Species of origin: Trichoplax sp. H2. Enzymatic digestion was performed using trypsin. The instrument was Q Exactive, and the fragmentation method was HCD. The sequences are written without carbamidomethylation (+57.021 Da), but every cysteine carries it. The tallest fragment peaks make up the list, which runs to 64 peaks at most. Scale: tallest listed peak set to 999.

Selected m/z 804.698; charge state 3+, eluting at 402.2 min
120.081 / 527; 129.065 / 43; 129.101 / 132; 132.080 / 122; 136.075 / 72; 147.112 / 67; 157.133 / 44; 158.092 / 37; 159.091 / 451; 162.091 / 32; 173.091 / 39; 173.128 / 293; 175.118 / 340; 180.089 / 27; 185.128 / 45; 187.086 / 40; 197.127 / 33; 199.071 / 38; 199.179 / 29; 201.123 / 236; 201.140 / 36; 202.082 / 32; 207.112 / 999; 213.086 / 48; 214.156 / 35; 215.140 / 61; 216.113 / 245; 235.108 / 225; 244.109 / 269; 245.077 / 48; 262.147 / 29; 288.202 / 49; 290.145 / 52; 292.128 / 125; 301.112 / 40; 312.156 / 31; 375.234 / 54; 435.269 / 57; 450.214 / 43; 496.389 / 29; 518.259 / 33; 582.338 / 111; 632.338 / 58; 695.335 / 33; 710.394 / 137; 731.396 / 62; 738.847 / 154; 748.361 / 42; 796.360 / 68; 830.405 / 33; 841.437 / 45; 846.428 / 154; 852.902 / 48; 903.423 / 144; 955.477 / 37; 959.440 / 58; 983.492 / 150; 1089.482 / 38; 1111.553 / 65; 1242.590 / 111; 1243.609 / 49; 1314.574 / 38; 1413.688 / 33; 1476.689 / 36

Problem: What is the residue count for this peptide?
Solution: 20 residues.

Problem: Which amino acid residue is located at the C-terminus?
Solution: Arginine, R.

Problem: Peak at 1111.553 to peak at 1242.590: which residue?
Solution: For a gap of 131.037, the match is methionine (M), with residue mass 131.040.

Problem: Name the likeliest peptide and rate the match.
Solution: SFGWETLDSFMQHDVQELSR (90%)

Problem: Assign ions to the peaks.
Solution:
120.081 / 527 Imm-F; 129.065 / 43 n/a; 129.101 / 132 n/a; 132.080 / 122 n/a; 136.075 / 72 n/a; 147.112 / 67 n/a; 157.133 / 44 n/a; 158.092 / 37 y1-NH3+; 159.091 / 451 Imm-W; 162.091 / 32 n/a; 173.091 / 39 n/a; 173.128 / 293 n/a; 175.118 / 340 y1+; 180.089 / 27 n/a; 185.128 / 45 n/a; 187.086 / 40 n/a; 197.127 / 33 int. TL-H2O; 199.071 / 38 n/a; 199.179 / 29 n/a; 201.123 / 236 n/a; 201.140 / 36 n/a; 202.082 / 32 n/a; 207.112 / 999 a2+; 213.086 / 48 n/a; 214.156 / 35 n/a; 215.140 / 61 int. TL; 216.113 / 245 int. GW-CO; 235.108 / 225 b2+; 244.109 / 269 int. GW; 245.077 / 48 n/a; 262.147 / 29 y2+; 288.202 / 49 n/a; 290.145 / 52 n/a; 292.128 / 125 b3+; 301.112 / 40 n/a; 312.156 / 31 n/a; 375.234 / 54 y3+; 435.269 / 57 n/a; 450.214 / 43 n/a; 496.389 / 29 n/a; 518.259 / 33 n/a; 582.338 / 111 n/a; 632.338 / 58 y5+; 695.335 / 33 y11++; 710.394 / 137 n/a; 731.396 / 62 y6+; 738.847 / 154 y12++; 748.361 / 42 n/a; 796.360 / 68 y13++; 830.405 / 33 n/a; 841.437 / 45 n/a; 846.428 / 154 y7+; 852.902 / 48 y14++; 903.423 / 144 y15++; 955.477 / 37 n/a; 959.440 / 58 y16-NH3++; 983.492 / 150 y8+; 1089.482 / 38 y18++; 1111.553 / 65 y9+; 1242.590 / 111 y10+; 1243.609 / 49 n/a; 1314.574 / 38 n/a; 1413.688 / 33 n/a; 1476.689 / 36 y12+
Probable co-eluting peptide: SILGTHFDLIDDENMQFFIR, 3+, precursor 804.40. Ions: b2+ 201.12, y2+ 288.20, y3+ 435.27, y4+ 582.34, y5+ 710.39, y6+ 841.44, y7+ 955.48, y10+ 1314.57